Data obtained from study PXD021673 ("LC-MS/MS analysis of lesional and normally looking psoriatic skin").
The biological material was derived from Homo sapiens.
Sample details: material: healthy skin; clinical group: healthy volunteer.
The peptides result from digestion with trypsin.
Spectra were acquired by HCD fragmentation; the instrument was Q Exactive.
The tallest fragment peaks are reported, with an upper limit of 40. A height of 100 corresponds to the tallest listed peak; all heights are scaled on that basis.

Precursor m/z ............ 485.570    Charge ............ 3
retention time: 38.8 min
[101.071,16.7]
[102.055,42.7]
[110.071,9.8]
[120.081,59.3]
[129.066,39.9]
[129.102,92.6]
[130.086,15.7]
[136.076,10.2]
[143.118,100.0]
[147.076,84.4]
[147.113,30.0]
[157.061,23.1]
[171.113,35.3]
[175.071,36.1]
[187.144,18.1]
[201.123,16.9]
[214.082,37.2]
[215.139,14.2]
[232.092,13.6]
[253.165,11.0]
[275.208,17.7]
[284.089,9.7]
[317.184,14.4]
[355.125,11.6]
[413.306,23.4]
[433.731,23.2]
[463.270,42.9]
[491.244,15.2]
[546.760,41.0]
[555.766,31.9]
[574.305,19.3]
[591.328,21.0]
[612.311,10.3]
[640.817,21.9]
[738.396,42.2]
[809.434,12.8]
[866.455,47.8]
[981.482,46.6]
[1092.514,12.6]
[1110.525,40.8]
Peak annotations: 101.071 imm Q, 102.055 imm E, 120.081 imm F, 129.066 internal GA, 129.102 y1-H2O, 130.086 y1-NH3, 143.118 internal GI-CO, 147.076 a2, 147.113 y1, 157.061 b2-H2O, 171.113 internal GI, 175.071 b2, 214.082 b3-H2O, 232.092 b3, 275.208 y2, 433.731 y8++, 463.270 y4, 491.244 y9++, 546.760 y10-H2O++, 555.766 y10++, 574.305 y5-NH3, 591.328 y5, 612.311 y11++, 640.817 y12++, 738.396 y6, 809.434 y7, 866.455 y8, 981.482 y9, 1092.514 y10-H2O, 1110.525 y10
First choice: SSGIEN[+0.9840]GAFQGMKK (firm, 99%)
Mods: deamidation on N6 | Calculated monoisotopic mass: 1453.6871 Da | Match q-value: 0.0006 | Protein: Decorin (DCN, P07585) | Protein positions: 188-201 | Species: Homo sapiens | Observed mass: 1453.688 Da | Residues the ladder does not order: G11-M12